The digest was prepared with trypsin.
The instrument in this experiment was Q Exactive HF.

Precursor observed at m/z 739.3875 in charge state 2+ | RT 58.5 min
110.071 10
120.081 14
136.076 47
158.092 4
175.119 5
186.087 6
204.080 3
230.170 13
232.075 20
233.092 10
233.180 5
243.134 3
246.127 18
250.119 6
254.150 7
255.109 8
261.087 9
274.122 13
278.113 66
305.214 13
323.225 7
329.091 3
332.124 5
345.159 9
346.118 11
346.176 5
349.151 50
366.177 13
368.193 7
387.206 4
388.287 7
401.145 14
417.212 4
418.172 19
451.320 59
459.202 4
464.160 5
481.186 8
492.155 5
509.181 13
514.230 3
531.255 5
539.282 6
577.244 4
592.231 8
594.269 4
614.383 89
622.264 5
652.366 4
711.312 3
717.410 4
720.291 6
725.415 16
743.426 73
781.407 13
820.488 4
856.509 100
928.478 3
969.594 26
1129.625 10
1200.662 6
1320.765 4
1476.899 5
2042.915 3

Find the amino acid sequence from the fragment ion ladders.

The precursor's neutral mass is 1476.760 Da, given m/z 739.3875 and charge 2+.

Series: y; read from: C-terminus; start: water plus a proton (19.018):
y1 451.320: +432.302 = K(+304.21)
y2 614.383: +163.063 = Y
y3 743.426: +129.043 = E
y4 856.509: +113.083 = L/I
y5 969.594: +113.085 = L/I
y6 1129.625: +160.031 = C(+57.02)
y7 1200.662: +71.037 = A
Last y ion to whole peptide (MH+): 277.11 = a gap consistent with N + Y

b series (read from the N-terminus; start 1.007, a proton):
b2 278.113: +277.106 = a gap consistent with N + Y
b3 349.151: +71.038 = A
b4 509.181: +160.030 = C(+57.02)
b5 622.264: +113.083 = L/I

Partial sequence: [gap 277.106]AC[Carbamidomethyl]LLEYK[TMTpro]. Each L may be isoleucine.

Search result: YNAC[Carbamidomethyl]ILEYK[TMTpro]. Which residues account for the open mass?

277.106 Da is YN, whose residues add up to 277.106.
Total: 1476.761 Da calculated, 1476.760 Da from the precursor.

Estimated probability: 99%
Peak labels:
imm. Y 136.076
int(NA-CO) 158.092
int(NA) 186.087
int(AC[Carbamidomethyl]-CO) 204.080
int(AC[Carbamidomethyl]) 232.075
int(LE) 243.134
int(C[Carbamidomethyl]I-CO) 246.127
a2 250.119
b2-NH3 261.087
int(C[Carbamidomethyl]I) 274.122
b2 278.113
whole tag 305.214
b3-NH3 332.124
int(AC[Carbamidomethyl]I) 345.159
int(NAC[Carbamidomethyl]) 346.118
b3 349.151
int(C[Carbamidomethyl]IL) 387.206
y1 451.320
int(NAC[Carbamidomethyl]I) 459.202
a4 481.186
b4-NH3 492.155
b4 509.181
a5 594.269
y2 614.383
b5 622.264
y3-H2O 725.415
y3 743.426
y4 856.509
y5 969.594
y6 1129.625
y7 1200.662